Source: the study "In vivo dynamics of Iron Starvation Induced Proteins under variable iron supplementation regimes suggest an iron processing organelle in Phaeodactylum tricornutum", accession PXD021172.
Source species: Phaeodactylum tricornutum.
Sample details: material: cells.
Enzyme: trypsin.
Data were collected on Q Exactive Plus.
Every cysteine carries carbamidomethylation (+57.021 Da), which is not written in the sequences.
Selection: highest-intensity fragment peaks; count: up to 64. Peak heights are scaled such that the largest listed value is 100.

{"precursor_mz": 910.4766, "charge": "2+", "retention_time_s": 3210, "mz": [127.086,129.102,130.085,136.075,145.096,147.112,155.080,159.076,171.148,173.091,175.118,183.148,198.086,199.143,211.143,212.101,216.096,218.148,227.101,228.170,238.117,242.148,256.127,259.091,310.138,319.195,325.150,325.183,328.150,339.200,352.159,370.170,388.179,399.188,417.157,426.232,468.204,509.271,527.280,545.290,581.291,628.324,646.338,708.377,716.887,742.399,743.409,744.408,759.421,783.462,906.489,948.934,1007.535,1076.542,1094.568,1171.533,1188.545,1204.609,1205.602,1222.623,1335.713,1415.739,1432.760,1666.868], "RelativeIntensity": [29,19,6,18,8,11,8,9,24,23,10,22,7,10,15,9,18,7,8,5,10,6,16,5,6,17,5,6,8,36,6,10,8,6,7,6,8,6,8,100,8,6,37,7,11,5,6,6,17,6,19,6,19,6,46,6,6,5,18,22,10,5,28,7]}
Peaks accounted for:
147.112 → y(1) +K
218.148 → y(2) +A
319.195 → y(3) +T
545.290 → y(5) +PE
646.338 → y(6) +T
759.421 → y(7) +L
906.489 → y(8) +F
1007.535 → y(9) +T
1094.568 → y(10) +S
1222.623 → y(11) +Q
1335.713 → y(12) +L
1432.760 → y(13) +P
716.887 → y(13)^2+
173.091 → b(2) +AT
388.179 → b(4) +TN
129.102 → y(1)-H2O
130.085 → y(1)-NH3
527.280 → y(5)-H2O
628.324 → y(6)-H2O
742.399 → y(7)-NH3
1204.609 → y(11)-H2O
1205.602 → y(11)-NH3
1415.739 → y(13)-NH3
155.080 → b(2)-H2O
256.127 → b(3)-H2O
370.170 → b(4)-H2O
468.204 → b(5)-NH3
581.291 → b(6)-NH3
145.096 → a(2)
183.148 → int. PL-CO
198.086 → int. TN-H2O
211.143 → int. PL
212.101 → int. NP
216.096 → int. TN
227.101 → int. PE
242.148 → int. LQ
310.138 → int. TPE-H2O
325.183 → int. NPL
328.150 → int. TPE
339.200 → int. PLQ
399.188 → int. PETA
426.232 → int. TNPL
Suggested sequence: ATTNPLQSTFLTPETAK
Chance of being right: 99%
Next best: n/a
PTMs: none
Elemental formula: C80H130N20O28
Calculated monoisotopic mass: 1818.9363 Da
Precursor error: +1.3 ppm
Matched intensity: 77%
Backbone bonds with an ion: 13 of 16
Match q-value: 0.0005
Taxon: Phaeodactylum tricornutum
Neutral mass: 1818.939 Da
Order not fixed by the main ion series: A1-T2, T3-N4, P13-E14